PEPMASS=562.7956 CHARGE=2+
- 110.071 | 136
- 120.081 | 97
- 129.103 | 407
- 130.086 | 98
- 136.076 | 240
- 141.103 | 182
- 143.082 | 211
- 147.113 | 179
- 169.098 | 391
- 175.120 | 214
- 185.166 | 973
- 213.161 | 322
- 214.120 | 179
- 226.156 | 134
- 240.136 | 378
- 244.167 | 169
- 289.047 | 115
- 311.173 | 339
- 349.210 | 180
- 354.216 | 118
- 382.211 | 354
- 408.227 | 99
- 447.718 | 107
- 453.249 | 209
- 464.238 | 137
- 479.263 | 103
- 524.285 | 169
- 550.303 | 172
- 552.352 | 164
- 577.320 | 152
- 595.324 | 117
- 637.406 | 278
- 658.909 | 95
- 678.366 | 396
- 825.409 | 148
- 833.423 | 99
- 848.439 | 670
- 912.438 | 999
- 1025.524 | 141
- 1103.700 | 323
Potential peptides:
1. VLSM[+15.9949]TLDTTK (near certain, 99%)
Calculated monoisotopic mass: 1123.5795 Da | Precursor mass error: -2.5 ppm | Explained intensity: 49% | Bond coverage: 8 of 9 | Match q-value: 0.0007
Annotated peaks:
y_1	147.11
y_3	349.21
y_4	464.24
y_5	577.32
y_6	678.37
y_7	825.41
y_8	912.44
y_9	1025.52
b_2	213.16
y_1-H2O	129.10
y_1-NH3	130.09
y_8-CH4SO	848.44
y_8-H2O(2+)	447.72
a_2	185.17

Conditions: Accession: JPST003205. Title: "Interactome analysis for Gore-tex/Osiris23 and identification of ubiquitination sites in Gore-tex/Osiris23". The sample was prepared from Drosophila melanogaster. Experimental condition: strain: Schneider 2 (S2) cells; material: cultured cells; medium: Sf-900II serum-free medium. Digested with trypsin.